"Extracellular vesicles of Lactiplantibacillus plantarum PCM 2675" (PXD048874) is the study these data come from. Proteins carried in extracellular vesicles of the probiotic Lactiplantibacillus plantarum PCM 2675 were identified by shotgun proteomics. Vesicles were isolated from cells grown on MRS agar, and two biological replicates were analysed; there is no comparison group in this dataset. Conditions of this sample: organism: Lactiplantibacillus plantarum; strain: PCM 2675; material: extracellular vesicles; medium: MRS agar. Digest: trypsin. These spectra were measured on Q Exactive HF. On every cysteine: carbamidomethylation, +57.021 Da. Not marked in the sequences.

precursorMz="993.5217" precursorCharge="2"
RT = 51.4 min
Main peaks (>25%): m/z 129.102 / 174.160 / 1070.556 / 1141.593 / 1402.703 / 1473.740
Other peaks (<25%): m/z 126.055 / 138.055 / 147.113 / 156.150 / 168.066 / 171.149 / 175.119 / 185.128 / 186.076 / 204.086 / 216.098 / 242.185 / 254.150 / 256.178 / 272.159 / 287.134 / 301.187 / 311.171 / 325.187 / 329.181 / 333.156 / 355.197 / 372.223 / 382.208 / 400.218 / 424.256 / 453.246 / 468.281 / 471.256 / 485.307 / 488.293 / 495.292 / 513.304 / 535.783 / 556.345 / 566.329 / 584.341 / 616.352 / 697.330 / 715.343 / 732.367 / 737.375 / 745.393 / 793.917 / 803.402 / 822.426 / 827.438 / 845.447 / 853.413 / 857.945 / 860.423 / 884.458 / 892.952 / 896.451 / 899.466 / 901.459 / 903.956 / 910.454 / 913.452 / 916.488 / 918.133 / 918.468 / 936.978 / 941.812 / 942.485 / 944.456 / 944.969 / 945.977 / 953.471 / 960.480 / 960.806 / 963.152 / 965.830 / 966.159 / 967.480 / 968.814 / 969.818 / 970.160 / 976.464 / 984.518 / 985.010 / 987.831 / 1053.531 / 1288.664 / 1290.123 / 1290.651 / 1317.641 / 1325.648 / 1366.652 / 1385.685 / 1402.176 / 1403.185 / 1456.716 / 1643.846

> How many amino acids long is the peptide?
Length: 19 residues.

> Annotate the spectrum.
175.119  y1
488.293  y4
616.352  y5
745.393  y6
860.423  y7
1070.556  y9
535.783  y9 2+
1141.593  y10
1288.664  y11
1402.703  y12
1473.740  y13
737.375  y13 2+
793.917  y14 2+
1643.846  y15
822.426  y15 2+
857.945  y16 2+
901.459  y17 2+
936.978  y18 2+
185.128  b2
272.159  b3
400.218  b5
513.304  b6
584.341  b7
845.447  b9
916.488  b10
1053.531  y9-NH3
1385.685  y12-NH3
1456.716  y13-NH3
892.952  y17-NH3 2+
254.150  b3-H2O
325.187  b4-H2O
382.208  b5-H2O
495.292  b6-H2O
566.329  b7-H2O
827.438  b9-H2O
899.466  b10-NH3
372.223  a5
485.307  a6
556.345  a7
984.518  parent-H2O 2+
985.010  parent-NH3 2+
216.098  int(SAG)
287.134  int(ASAG)
329.181  int(SAGI)
333.156  int(ANF)

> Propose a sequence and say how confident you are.
IASAGIANFAPLDEQNAKR
Confidence: 0.99